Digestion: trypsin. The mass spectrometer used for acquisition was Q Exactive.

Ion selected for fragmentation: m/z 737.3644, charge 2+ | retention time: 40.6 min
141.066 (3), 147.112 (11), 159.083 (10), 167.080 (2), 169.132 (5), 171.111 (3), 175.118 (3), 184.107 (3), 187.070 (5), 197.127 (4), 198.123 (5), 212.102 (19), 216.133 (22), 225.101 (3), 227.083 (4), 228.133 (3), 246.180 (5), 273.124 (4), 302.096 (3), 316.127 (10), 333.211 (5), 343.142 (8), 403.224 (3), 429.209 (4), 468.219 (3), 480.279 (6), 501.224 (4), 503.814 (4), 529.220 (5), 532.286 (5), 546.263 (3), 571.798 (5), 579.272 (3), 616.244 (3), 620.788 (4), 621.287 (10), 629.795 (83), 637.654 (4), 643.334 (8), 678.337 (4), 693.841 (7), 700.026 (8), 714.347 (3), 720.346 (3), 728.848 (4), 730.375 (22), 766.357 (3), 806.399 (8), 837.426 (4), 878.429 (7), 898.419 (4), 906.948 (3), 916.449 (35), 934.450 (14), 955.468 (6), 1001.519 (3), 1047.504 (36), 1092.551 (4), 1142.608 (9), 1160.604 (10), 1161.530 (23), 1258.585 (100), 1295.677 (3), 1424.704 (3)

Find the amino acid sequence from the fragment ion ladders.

The neutral mass of the precursor (m/z 737.3644, 2+) is 1472.714 Da.

y ions read from the C-terminal end; the starting point is water plus a proton (19.018):
y1 147.112: +128.094 = K
y2 246.180: +99.068 = V
y3 333.211: +87.031 = S
y4 480.279: +147.068 = F
y5 643.334: +163.055 = Y
y6 730.375: +87.041 = S
y7 916.449: +186.074 = W
y9 1161.530: +245.081 = a gap, perhaps M + N
y10 1258.585: +97.055 = P
Subtract the last y ion from the whole peptide (MH+): 215.14 = a gap, perhaps K + S

Result: <gap 215.14>P<gap 245.081>WSYFSVK, incomplete where a mass is shown.

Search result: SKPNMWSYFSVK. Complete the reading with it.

The gap of 215.14 is SK, calculated 215.127.
The gap of 245.081 is NM, calculated 245.083.
The peptide's calculated mass is 1472.712 Da.

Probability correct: 99%
Peak assignments: 1258.59: y10, 629.80: y10++, 916.45: y7, 1161.53: y9, 216.13: b2, 730.38: y6, 212.10: internal PN, 147.11: y1, 621.29: y10-NH3++, 343.14: internal PNM, 643.33: y5, 693.84: y11++, 480.28: y4, 198.12: b2-H2O, 529.22: internal PNMW, 333.21: y3, 246.18: y2, 728.85: parent-NH3++, 620.79: y10-H2O++, 184.11: internal PN-CO